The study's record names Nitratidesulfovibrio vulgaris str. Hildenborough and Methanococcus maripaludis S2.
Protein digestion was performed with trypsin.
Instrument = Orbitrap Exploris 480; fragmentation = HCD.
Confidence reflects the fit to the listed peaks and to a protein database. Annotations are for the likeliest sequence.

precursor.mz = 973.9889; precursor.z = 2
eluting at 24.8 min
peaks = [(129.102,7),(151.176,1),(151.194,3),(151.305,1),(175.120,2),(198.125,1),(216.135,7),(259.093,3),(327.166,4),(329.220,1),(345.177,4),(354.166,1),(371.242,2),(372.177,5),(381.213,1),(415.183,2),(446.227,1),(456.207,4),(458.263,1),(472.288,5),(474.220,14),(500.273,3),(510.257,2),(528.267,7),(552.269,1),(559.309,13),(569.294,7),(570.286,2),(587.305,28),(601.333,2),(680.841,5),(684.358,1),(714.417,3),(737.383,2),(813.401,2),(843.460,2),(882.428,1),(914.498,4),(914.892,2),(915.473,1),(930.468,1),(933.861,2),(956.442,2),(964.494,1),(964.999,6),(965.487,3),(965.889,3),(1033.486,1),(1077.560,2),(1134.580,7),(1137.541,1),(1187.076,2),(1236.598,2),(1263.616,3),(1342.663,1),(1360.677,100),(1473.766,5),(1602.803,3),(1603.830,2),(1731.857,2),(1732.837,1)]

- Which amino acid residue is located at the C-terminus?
  Arginine, written R.

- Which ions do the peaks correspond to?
  175.120 y1
198.125 b2-H2O
216.135 b2
259.093 EE internal
327.166 b3-H2O
345.177 b3
354.166 EEI-H2O internal
371.242 y3
372.177 EEI internal
446.227 a4
456.207 b4-H2O
472.288 y4
474.220 b4
500.273 KEEI internal
559.309 a5
569.294 b5-H2O
587.305 b5
601.333 y5
680.841 y12(2+)
684.358 b6
714.417 y6
737.383 y13(2+)
813.401 b7
843.460 y7
914.498 y8
930.468 y16(2+)
965.487 precursor-NH3(2+)
1033.486 b9
1077.560 y9
1134.580 y10
1263.616 y11
1342.663 y12-H2O
1360.677 y12
1473.766 y13
1602.803 y14
1731.857 y15

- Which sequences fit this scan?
  SKEEIPEGYAEIETPVR
Match probability: 99%

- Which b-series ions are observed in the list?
  b2, b3, b4, b5, b6, b7 and b9.

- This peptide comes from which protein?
  Conserved hypothetical archaeal protein (MMP1637, Q6LWR9, Methanococcus maripaludis), residues 31 to 47.

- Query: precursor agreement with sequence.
  The calculated value is m/z 973.9889, and the resulting error is 0.0 ppm.

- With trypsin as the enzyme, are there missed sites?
  The peptide has 1, after K2.